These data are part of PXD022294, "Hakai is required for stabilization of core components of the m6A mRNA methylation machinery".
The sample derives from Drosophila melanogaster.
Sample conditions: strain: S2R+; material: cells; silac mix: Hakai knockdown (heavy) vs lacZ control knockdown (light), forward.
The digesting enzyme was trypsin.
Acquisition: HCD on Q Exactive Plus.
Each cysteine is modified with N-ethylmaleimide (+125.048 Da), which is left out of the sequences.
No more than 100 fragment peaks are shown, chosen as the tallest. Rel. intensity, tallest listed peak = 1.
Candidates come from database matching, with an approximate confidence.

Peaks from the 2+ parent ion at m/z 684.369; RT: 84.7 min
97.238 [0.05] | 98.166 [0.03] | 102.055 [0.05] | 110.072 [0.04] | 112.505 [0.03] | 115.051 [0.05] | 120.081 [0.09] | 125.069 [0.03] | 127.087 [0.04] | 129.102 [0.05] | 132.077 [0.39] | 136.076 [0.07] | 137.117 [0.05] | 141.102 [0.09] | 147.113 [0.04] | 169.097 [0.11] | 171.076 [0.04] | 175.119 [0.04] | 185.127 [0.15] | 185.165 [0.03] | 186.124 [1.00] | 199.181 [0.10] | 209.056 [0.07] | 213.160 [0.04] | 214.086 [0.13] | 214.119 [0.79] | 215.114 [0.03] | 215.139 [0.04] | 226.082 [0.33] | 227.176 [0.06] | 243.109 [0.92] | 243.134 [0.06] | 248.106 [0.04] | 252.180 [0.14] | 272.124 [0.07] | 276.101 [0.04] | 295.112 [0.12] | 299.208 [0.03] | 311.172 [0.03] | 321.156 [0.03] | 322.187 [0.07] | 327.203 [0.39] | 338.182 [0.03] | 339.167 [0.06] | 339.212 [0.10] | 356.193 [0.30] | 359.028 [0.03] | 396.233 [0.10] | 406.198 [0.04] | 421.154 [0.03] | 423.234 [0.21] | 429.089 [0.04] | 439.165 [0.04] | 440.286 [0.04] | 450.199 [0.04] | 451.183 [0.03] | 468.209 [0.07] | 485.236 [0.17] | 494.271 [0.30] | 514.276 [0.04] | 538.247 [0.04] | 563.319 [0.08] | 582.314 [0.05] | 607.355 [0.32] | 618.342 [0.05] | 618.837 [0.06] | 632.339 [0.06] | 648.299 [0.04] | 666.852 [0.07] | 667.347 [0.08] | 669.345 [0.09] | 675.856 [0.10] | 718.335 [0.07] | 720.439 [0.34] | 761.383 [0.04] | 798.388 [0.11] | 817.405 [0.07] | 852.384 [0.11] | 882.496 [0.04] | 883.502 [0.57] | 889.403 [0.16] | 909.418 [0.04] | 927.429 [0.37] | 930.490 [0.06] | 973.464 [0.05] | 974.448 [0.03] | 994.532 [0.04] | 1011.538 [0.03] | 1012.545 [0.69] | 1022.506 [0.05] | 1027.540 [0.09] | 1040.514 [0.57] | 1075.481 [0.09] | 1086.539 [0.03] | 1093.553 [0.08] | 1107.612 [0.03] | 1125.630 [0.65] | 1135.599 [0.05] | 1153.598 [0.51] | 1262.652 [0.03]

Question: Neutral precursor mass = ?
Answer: 1366.723 Da, i.e. (m/z − 1.00728) × 2.

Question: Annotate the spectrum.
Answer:
  243.109 b2
  1012.545 y8
  1125.630 y9
  883.502 y7
  720.439 y6
  226.082 b2-NH3
  607.355 y5
  356.193 b3
  494.271 y4
  423.234 y3
  485.236 b4
  185.127 y1
  199.181 int LL-CO
  675.856 parent-NH3++
  563.319 y9++
  322.187 y2
  468.209 b4-NH3
  136.076 Y immonium
  227.176 int LL
  243.134 int LE
  339.167 b3-NH3
  618.837 y10-NH3++
  102.055 E immonium
  618.342 y10-H2O++
  994.532 y8-H2O
  648.299 b5
  110.072 H immonium
  215.139 int LE-CO
  761.383 b6
  406.198 int LEY
  338.182 b3-H2O
  1107.612 y9-H2O
  215.114 a2

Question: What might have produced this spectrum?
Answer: NQLEYLLATHR[+10.0083] (confidence 99%)

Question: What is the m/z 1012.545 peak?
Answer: m/z 1012.545 corresponds to y8, i.e. the last 8 residues (EYLLATHR), charge 1+.

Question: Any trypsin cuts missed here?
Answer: Zero missed sites.

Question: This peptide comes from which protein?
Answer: Transcription factor kayak, isoforms A/B/F (kay, P21525), residues 472 to 482 (shared; other genes: 1).

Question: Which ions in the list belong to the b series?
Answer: b2, b3, b4, b5 and b6.